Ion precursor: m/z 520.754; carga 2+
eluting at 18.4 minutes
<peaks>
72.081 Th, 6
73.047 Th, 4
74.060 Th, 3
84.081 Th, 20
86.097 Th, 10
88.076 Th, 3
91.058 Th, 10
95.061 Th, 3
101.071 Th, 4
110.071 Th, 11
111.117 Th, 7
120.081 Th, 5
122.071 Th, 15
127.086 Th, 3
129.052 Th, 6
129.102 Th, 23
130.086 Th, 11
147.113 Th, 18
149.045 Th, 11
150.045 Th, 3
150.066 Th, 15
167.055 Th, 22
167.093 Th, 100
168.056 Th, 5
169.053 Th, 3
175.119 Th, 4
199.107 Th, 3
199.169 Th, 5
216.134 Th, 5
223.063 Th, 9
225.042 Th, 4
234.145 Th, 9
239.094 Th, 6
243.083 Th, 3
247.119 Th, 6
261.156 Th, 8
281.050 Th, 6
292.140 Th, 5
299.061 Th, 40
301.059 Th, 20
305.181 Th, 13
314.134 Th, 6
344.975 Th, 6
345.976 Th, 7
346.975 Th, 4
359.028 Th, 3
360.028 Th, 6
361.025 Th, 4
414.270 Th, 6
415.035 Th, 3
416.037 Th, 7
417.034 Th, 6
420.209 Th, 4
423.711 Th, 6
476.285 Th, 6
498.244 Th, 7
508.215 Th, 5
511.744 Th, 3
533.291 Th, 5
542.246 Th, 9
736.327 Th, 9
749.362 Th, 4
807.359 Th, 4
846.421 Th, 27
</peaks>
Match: (cam)-HPTDLDASK
Confidence: possible
Next best: H(cam)PTDLDASK, unlikely
The doubt is over which residue is modified.
Measured neutral mass: 1039.493 Da
Ion assignments under the best match: {"147.11": "y1", "234.15": "y2", "305.18": "y3", "420.21": "y4", "533.29": "y5", "749.36": "y7", "846.42": "y8", "423.71": "y8(2+)", "292.14": "b2", "508.22": "b4", "736.33": "b6", "807.36": "b7", "129.10": "y1-H2O", "130.09": "y1-NH3", "216.13": "y2-H2O", "167.09": "a1", "511.74": "p-H2O(2+)", "199.11": "internal PT", "314.13": "internal PTD", "542.25": "internal PTDLD", "74.06": "Imm-T", "84.08": "Imm-K-NH3", "86.10": "Imm-L/I", "110.07": "Imm-H"}

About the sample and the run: The sample: material: liver. The protease used was trypsin. Fragment ions were generated by HCD.